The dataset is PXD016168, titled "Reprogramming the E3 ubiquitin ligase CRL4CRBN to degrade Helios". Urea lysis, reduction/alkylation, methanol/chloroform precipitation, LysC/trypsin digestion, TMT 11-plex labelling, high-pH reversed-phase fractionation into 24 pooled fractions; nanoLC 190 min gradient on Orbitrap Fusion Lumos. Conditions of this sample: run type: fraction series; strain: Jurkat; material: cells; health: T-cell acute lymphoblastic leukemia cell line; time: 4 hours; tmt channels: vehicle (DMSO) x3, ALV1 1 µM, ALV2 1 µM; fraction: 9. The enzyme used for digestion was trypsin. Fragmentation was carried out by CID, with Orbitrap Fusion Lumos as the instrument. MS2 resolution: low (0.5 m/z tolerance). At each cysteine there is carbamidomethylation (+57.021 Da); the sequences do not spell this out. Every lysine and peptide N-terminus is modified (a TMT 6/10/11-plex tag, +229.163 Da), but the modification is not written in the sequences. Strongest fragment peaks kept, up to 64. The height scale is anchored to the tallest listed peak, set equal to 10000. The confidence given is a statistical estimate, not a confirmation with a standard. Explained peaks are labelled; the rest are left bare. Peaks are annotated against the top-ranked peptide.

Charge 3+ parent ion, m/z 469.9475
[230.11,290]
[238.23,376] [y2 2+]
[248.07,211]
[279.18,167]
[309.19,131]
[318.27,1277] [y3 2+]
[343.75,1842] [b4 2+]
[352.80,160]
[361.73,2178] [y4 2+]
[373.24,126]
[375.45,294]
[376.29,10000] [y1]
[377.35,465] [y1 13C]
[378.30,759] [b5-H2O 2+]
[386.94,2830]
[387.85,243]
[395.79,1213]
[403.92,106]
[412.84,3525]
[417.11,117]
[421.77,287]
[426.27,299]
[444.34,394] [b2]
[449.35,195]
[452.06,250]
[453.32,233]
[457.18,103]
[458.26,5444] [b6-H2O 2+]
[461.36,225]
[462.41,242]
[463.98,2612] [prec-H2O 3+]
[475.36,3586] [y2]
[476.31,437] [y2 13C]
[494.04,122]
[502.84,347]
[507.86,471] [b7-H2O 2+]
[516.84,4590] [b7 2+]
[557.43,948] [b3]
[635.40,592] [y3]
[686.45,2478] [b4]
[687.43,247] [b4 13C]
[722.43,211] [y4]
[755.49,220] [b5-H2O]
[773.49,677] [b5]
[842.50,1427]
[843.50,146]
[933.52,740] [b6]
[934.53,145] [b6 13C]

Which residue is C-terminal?
Lysine (K).

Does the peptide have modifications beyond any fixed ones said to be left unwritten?
No, there is none to report.

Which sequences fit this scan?
1. TLLESCVK - near certain

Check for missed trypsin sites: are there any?
No, none.

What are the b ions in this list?
b2, b3, b4, b5, b6 and b7.

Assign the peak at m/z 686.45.
m/z 686.45 is assigned as b4, that is, the first 4 residues (TLLE), charge 1+.